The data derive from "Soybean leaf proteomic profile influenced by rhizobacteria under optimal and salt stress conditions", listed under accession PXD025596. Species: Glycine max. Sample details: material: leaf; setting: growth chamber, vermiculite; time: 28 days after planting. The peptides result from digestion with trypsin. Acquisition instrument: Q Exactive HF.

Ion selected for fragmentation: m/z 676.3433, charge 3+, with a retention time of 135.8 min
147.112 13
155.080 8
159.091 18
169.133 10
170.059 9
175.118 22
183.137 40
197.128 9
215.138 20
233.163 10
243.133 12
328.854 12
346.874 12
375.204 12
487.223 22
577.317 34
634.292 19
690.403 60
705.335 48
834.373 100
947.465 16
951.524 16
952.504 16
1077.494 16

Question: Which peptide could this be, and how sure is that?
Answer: SRNEFAELENFLTESIK [firm]

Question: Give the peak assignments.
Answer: 147.112 [y1]; 197.128 [internal-LT-H2O]; 215.138 [internal-LT]; 243.133 [internal-EL]; 375.204 [internal-NFL]; 487.223 [b4]; 577.317 [y5]; 634.292 [b5]; 690.403 [y6]; 705.335 [b6]; 834.373 [b7]; 947.465 [b8]; 951.524 [y8]